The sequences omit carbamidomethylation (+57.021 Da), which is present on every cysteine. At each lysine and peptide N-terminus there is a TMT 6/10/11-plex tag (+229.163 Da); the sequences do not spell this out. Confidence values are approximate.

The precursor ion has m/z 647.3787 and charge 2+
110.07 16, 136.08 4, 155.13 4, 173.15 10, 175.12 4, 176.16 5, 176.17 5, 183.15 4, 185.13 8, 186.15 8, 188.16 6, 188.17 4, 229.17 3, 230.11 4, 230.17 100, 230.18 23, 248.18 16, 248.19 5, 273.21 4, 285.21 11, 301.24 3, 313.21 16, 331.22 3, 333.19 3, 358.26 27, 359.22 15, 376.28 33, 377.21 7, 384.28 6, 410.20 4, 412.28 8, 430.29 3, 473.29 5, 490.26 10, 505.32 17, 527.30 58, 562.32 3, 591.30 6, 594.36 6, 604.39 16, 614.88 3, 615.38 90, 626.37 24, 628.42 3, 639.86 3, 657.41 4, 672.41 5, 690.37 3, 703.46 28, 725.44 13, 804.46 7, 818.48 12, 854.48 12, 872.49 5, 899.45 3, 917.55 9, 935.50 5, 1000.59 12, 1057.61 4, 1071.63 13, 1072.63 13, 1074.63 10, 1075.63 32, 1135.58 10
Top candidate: M(ox)VDVVEK
Posterior probability: 99%
Chemical formula: C51[13C]8H102N10[15N]2O17S; Monoisotopic mass: 1292.7416 Da; Error: +1.0 ppm; Intensity explained: 57%; Protein: DNA replication licensing factor MCM7 (MCM7, P33993); Location: 621-627; Species: Homo sapiens; Precursor neutral mass: 1292.743 Da; Order not shown by the fragments: none
Ion assignments:
whole tag: 230.17
y1-H2O: 358.26
y1: 376.28
b1: 377.21
b2-CH4SO: 412.28
y2: 505.32
b3-CH4SO: 527.30
b3: 591.30
y3: 604.39
parent-CH4SO²⁺: 615.38
b4-CH4SO: 626.37
b4: 690.37
y4: 703.46
b5-CH4SO: 725.44
y5: 818.48
b6-CH4SO: 854.48
y6: 917.55

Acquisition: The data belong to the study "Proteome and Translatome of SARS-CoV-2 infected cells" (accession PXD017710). Taxonomy: Homo sapiens. Digest: trypsin. Which instrument and fragmentation? Q Exactive HF and HCD.